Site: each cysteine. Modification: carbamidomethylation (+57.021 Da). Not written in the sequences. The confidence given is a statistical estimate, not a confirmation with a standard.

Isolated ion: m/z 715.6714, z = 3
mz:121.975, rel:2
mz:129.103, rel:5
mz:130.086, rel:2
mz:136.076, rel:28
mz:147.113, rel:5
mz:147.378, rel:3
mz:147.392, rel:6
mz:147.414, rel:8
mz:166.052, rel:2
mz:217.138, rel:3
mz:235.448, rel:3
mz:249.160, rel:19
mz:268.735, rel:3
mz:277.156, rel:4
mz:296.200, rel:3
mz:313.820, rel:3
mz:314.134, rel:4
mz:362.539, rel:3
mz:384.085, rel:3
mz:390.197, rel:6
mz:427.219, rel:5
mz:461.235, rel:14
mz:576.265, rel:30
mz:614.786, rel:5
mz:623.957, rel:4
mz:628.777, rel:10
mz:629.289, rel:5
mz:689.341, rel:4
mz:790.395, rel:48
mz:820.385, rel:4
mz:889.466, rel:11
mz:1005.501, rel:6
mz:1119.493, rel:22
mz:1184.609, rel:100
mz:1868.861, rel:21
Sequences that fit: {"YLDGGHASGFNHVTIN[Deamidated]AGGEK": "99%"}
Modified residues: deamidation on N16
Elemental formula: C93H137N27O32
Bonds covered: 10 of 20
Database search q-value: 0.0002
Source protein: Gelsolin-like isoform X1 (LOC113509025, A0A7E5X4C7)
Protein's organism: Trichoplusia ni
Observed mass: 2143.992 Da
Residues the ladder does not order: Y1-L2, D3-G5, H6-N11, G18-E20
Marked peaks: 790.40 y8 | 576.27 y6 | 136.08 Y immonium | 1119.49 b11 | 1868.86 y19 | 249.16 a2 | 461.24 y5 | 889.47 y9 | 628.78 b12²⁺ | 390.20 y4 | 129.10 y1-H2O | 147.11 y1 | 689.34 y7 | 820.39 y16²⁺ | 277.16 b2 | 130.09 y1-NH3

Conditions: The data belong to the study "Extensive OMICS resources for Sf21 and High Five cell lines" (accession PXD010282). Organisms in this study: Spodoptera frugiperda and Trichoplusia ni. Recorded for this sample: strain: High Five; material: cells; extract: tryptic peptides, high pH reversed-phase prefractionated; method: MaxQuant Andromeda peak list, HCD FTMS. The sample was digested using trypsin. Peaks come from MaxQuant's processed lists, in which most multiply charged fragments are given as 1+.